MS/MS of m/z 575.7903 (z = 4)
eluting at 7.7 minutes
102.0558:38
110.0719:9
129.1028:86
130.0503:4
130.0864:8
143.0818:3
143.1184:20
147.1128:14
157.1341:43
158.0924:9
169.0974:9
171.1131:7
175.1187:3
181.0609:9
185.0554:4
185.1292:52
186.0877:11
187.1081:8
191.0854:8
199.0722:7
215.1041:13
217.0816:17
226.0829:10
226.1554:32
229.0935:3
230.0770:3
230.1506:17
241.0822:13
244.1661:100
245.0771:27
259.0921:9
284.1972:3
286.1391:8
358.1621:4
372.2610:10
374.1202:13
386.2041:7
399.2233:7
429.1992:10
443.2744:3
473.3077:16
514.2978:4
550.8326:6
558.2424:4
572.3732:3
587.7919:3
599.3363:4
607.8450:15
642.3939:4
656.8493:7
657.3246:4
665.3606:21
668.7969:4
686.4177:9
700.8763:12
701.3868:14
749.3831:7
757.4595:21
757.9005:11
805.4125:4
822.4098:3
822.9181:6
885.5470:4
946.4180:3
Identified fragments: 147.11 = y1+ | 244.17 = y2+ | 372.26 = y3+ | 473.31 = y4+ | 572.37 = y5+ | 686.42 = y6+ | 757.46 = y7+ | 885.55 = y8+ | 443.27 = y8++ | 550.83 = y10++ | 607.85 = y11++ | 665.36 = y12++ | 700.88 = y13++ | 757.90 = y14++ | 822.41 = y15++ | 185.13 = b2+ | 284.20 = b3+ | 399.22 = b4+ | 129.10 = y1-H2O+ | 130.09 = y1-NH3+ | 226.16 = y2-H2O+ | 599.34 = y11-NH3++ | 656.85 = y12-NH3++ | 749.38 = y14-NH3++ | 157.13 = a2+ | 143.12 = int(AV-CO) | 158.09 = int(NA-CO) | 171.11 = int(AV) | 186.09 = int(NA) | 187.11 = int(VD-CO) | 215.10 = int(VD) | 217.08 = int(DE-CO) | 229.09 = int(NN) | 230.08 = int(DN) | 230.15 = int(TK) | 241.08 = int(EE-H2O) | 245.08 = int(DE) | 259.09 = int(EE) | 286.14 = int(AVD) | 374.12 = int(DEE) | 386.20 = int(ANVT) | 102.06 = imm. E
Peptide: LAVDEEENADNNTKANVTKPK - high, 99%
PTMs: none
Formula: C95H158N28O38
Theoretical neutral mass: 2299.1292 Da
Error: +1.3 ppm
Bond coverage: 17 of 20
Species: Homo sapiens
Order not shown by the fragments: L1-A2, N12-T13

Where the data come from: Organism of origin: Homo sapiens. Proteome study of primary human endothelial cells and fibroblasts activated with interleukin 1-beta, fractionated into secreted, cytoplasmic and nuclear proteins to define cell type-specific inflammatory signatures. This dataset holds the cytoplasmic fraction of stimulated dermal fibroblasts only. Sample details: material: primary fibroblasts; treatment: interleukin 1-beta; extract: cytoplasmic fraction; method: Q Exactive, data-dependent, label-free. Peptides were generated by digestion with trypsin. Dissociation method: HCD.